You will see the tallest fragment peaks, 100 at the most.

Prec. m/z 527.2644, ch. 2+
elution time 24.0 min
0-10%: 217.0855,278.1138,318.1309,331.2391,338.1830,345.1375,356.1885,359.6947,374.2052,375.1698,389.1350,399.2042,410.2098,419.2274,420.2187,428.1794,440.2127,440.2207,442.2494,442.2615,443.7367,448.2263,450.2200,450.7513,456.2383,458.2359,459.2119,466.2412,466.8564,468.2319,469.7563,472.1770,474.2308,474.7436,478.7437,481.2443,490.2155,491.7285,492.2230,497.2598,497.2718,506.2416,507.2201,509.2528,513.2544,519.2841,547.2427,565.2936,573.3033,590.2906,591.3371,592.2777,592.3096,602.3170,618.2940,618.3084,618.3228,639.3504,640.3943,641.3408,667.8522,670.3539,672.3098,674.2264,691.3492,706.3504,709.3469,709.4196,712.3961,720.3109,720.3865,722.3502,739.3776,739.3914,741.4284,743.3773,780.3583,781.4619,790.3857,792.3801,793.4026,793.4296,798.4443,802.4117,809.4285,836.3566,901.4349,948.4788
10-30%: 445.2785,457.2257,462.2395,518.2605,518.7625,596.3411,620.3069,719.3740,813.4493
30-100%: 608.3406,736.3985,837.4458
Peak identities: 331.2391 = y3 | 445.2785 = y4 | 608.3406 = y5 | 736.3985 = y6 | 837.4458 = y7 | 419.2274 = y7(2+) | 217.0855 = b2 | 318.1309 = b3 | 719.3740 = y6-17 | 948.4788 = y8-18 | 474.7436 = y8-18(2+) | 428.1794 = b4-18 | 518.2605 = p-18(2+) | 462.2395 = internal YNIA | 507.2201 = internal TQYN | 518.7625 = p-18(2+) iso1
Shortlist:
1. SETQYNIAK (99%)
Formula: C45H72N12O17
Monoisotopic mass: 1052.5138 Da
Backbone bonds with an ion: 5 of 8

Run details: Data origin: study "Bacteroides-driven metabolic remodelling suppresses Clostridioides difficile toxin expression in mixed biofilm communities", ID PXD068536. The specimen is from Phocaeicola dorei CL02T00C15. The study asks how Bacteroides species change Clostridioides difficile toxin expression in mixed biofilms. Proteomics compares Phocaeicola (Bacteroides) dorei biofilms grown alone with biofilms co-cultured with C. difficile, three biological replicates each. Experimental condition: strain: CL02T00C15; medium: SAB+ broth. The protease here was trypsin. Instrument | timsTOF Pro.